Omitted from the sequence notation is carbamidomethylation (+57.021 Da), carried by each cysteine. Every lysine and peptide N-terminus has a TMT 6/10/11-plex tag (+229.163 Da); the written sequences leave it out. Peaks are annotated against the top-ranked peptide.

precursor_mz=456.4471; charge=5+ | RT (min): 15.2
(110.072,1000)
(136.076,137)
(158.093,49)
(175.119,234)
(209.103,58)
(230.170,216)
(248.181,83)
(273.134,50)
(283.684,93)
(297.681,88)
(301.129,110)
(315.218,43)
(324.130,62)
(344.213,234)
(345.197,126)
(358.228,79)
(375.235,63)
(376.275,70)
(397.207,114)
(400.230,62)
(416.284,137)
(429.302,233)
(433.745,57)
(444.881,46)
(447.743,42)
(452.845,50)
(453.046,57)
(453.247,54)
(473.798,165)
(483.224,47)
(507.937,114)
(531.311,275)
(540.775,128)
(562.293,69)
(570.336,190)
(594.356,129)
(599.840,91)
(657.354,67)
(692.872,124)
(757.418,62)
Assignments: 175.119 y1 +R, 375.235 y3 +TV, 416.284 y5^2+ +KV, 473.798 y6^2+ +D, 531.311 y7^2+ +D, 599.840 y8^2+ +H, 400.230 y8^3+, 657.354 y9^2+ +D, 692.872 y10^2+ +A, 507.937 y11^3+ +H, 562.293 y12^3+ +Y, 344.213 b1 +N, 594.356 b3 +IH, 297.681 b3^2+, 757.418 b4 +Y, 447.743 b5^2+ +H, 540.775 b7^2+ +AD, 444.881 b9^3+ +HD, 483.224 b10^3+ +D, 158.093 y1-NH3, 429.302 a2, 452.845 prec-H2O^5+, 453.046 prec-NH3^5+, 209.103 internal-HA, 273.134 internal-HY-CO, 301.129 internal-HY, 324.130 internal-HAD, 110.072 imm(H), 136.076 imm(Y), 230.170 intact tag, 453.247 prec-NH3^5+ iso1
Potential peptides:
1. NIHYHADHDDKVTVR (confidence 0.99)
Modified residues: only the fixed ones; Theoretical neutral mass: 2277.2020 Da; Share of listed intensity explained: 83%; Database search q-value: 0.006; Protein: Hemocyanin subunit 1 (A0A8K1X2Y2); Neutral mass: 2277.199 Da

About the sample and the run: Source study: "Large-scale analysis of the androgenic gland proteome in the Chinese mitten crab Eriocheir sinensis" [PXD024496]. Biological source: Eriocheir sinensis. Sample details: material: androgenic gland. Peptides were generated by digestion with trypsin. How were the spectra acquired? On Q Exactive HF, using HCD.